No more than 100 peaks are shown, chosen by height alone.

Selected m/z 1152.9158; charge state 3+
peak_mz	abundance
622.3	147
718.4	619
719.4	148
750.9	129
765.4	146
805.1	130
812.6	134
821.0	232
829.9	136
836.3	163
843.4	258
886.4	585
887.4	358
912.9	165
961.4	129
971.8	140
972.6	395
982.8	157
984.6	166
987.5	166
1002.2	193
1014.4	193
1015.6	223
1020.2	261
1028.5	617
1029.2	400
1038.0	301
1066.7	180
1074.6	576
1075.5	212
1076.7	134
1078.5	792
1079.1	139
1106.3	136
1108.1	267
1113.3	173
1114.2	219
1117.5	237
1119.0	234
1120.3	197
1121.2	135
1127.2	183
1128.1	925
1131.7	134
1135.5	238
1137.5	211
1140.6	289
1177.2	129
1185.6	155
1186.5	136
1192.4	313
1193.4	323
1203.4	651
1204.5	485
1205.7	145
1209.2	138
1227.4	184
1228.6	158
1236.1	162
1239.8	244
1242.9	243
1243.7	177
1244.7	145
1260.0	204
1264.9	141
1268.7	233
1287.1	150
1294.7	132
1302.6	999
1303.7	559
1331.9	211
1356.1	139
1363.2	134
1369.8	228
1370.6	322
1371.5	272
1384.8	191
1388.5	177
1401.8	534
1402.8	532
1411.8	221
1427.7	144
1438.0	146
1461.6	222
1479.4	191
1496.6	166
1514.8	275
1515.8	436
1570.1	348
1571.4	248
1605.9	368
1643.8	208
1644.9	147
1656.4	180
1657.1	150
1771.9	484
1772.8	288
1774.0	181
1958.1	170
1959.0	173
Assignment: VFAERDPAKLDWASVGAEIVVESTGFFTDATK
Certainty: 0.99
Formula: C157H238N38O50
Precursor error: +0.2 ppm
Matched intensity: 47%
From protein: Glyceraldehyde-3-phosphate dehydrogenase (GRAN_2785, A0A4Q0T1T0)
Measured neutral mass: 3455.726 Da
Stretches of unproven order: V1-F2, A3-R5, P7-D11, W12-A13, S14-V15, G16-A17, T24-F26, F27-K32
Explained peaks: 718.4 b_6+; 719.4 b_6+ isotope; 843.4 b_15++; 886.4 y_8+ or b_8+; 987.5 y_9+; 1028.5 b_19++; 1074.6 y_10+; 1075.5 y_10+ isotope; 1078.5 b_20++; 1108.1 y_21++; 1128.1 b_21++; 1192.4 b_22++; 1203.4 y_11+; 1204.5 y_11+ isotope; 1302.6 y_12+; 1303.7 y_12+ isotope; 1370.6 y_26++; 1388.5 b_26++; 1401.8 y_13+; 1402.8 y_13+ isotope; 1427.7 y_27++; 1514.8 y_14+; 1570.1 b_29++ or y_29++; 1605.9 y_30++; 1643.8 y_15+; 1644.9 y_15+ isotope; 1771.9 y_17+; 1772.8 y_17+ isotope; 1958.1 y_19+; 1959.0 y_19+ isotope

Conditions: The biological source of the sample is Granulicella sp. Recorded for this sample: strain: WH15; genome: CP042596; material: cells (cytosolic protein extract); time: day 4 of growth; medium: PSYL5 medium. Proteins were proteolysed with trypsin. The fragmentation method was CID, and the measurements were made on LTQ Orbitrap Velos. Low-resolution MS/MS; allow 0.5 m/z on fragment masses.